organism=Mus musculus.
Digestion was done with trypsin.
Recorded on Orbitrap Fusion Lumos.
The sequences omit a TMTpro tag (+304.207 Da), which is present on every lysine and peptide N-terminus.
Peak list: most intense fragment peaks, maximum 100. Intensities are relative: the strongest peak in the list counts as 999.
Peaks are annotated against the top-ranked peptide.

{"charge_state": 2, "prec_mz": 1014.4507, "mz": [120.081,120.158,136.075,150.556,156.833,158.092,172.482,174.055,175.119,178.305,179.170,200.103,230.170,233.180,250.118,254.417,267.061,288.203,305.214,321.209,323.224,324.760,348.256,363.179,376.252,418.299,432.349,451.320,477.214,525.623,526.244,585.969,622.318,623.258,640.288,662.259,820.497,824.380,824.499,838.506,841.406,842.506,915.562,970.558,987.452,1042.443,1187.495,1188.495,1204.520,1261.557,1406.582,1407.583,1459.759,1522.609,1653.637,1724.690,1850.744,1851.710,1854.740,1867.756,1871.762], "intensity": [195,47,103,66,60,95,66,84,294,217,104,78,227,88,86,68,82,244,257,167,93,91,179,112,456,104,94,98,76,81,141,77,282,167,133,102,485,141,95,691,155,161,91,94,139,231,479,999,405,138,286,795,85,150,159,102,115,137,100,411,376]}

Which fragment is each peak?
175.119 y1 | 363.179 y3 | 526.244 y4 | 640.288 y5 | 1204.520 y9 | 1406.582 y11 | 376.252 b1 | 622.318 b3 | 824.380 b5 | 1042.443 b6 | 158.092 y1-NH3 | 623.258 y5-NH3 | 1187.495 y9-NH3 | 348.256 a1 | 120.081 immonium F | 136.075 immonium Y | 305.214 intact tag

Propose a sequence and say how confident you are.
AMDSDW[+31.9898]FAQNYMGR
Estimated confidence: high, 90%
Not ruled out: none

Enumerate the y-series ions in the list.
y1, y3, y4, y5, y9 and y11.

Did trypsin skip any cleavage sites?
None.